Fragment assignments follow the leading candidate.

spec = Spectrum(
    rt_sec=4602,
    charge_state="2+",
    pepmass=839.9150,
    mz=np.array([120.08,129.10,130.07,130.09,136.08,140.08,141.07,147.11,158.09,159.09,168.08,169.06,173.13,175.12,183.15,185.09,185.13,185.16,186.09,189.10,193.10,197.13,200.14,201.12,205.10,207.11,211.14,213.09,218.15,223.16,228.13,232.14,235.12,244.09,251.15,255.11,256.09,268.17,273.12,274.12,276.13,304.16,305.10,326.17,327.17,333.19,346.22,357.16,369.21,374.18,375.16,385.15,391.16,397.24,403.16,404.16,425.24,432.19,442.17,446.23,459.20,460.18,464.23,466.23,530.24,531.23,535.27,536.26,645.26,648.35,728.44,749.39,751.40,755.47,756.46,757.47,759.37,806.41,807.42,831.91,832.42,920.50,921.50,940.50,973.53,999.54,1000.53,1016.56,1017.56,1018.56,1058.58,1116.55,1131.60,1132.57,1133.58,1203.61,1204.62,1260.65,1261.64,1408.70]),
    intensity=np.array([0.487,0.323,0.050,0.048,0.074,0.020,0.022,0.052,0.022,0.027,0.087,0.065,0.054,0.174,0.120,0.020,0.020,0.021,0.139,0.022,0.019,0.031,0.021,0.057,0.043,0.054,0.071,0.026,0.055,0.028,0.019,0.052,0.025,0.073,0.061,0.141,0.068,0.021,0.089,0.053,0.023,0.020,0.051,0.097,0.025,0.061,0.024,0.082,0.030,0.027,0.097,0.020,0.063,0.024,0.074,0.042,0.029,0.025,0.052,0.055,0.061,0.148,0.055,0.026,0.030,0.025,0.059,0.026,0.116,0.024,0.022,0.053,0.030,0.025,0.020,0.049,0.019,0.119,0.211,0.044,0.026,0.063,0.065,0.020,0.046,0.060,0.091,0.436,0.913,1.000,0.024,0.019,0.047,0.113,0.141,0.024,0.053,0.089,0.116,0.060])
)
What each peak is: 175.12 (y1 +R), 232.14 (y2 +G), 333.19 (y3 +T), 464.23 (y4 +M), 535.27 (y5 +A), 648.35 (y6 +L), 749.39 (y7 +T), 806.41 (y8 +G), 1016.56 (y10 +PL), 1131.60 (y11 +D), 186.09 (b2 +QG), 273.12 (b3 +S), 999.54 (y10-NH3), 168.08 (b2-H2O), 169.06 (b2-NH3), 255.11 (b3-H2O), 256.09 (b3-NH3), 403.16 (b4-NH3), 459.20 (b5-H2O), 460.18 (b5-NH3), 530.24 (b6-H2O), 645.26 (b7-H2O), 158.09 (a2), 244.09 (int GAD), 268.17 (int PLG), 276.13 (int FGA), 326.17 (int DPL), 369.21 (int PLGT), 391.16 (int FGAD), 120.08 (imm F)
Possible peptides:
- QGSFGADPLGTLAMTGR: uncertain
- QGSFGADPIGTLAMTGR: uncertain
Leucine and isoleucine cannot be told apart here.
Observed mass: 1677.815 Da

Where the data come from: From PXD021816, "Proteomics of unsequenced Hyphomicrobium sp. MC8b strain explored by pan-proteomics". The sample material stems from Hyphomicrobium sp. MC8b. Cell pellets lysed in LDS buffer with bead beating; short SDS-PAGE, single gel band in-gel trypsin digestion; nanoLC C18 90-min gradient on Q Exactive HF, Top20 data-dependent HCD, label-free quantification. The sample: strain: MC8b; material: cells; medium: mineral minimal medium; time: exponential phase; genome: PRJEB40967. The peptides come from proteins digested with trypsin. Run on Q Exactive HF.